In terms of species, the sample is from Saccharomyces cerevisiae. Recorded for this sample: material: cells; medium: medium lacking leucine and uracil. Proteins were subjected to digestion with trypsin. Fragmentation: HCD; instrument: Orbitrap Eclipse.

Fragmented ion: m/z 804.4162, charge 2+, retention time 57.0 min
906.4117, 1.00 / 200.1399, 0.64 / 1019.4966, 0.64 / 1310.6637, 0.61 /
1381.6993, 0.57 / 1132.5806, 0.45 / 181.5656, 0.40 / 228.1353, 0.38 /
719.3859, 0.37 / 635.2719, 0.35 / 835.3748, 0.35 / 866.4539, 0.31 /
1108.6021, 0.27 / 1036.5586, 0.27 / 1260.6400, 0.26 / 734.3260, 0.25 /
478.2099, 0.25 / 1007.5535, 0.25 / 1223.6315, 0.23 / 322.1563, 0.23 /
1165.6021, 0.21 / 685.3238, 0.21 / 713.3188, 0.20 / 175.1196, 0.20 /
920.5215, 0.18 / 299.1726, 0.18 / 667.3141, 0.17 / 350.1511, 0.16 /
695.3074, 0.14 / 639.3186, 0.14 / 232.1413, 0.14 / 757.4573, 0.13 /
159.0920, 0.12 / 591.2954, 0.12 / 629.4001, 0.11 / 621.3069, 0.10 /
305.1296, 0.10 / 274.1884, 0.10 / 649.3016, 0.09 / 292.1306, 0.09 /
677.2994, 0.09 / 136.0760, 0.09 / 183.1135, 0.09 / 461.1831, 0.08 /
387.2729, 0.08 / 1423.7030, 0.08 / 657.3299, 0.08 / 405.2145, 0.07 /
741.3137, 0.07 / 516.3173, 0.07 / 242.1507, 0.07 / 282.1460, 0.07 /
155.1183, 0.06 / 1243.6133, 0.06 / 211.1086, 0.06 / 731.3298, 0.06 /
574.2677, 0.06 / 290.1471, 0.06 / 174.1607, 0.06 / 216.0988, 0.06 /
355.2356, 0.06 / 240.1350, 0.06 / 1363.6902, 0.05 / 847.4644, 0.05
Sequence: TNGK[Acetyl]EGIFPANYVR (0.90)
Mods: acetylation on K4
Formula: C72H110N20O22
Theoretical neutral mass: 1606.8104 Da
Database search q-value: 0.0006
Taxon: Saccharomyces cerevisiae
Fragment matches: y_6 (719.3859) | y_7 (866.4539) | y_9 (1036.5586) | y_10 (1165.6021) | y_1 (175.1196) | y_2 (274.1884) | imm. Y (136.0760) | b_2 (216.0988)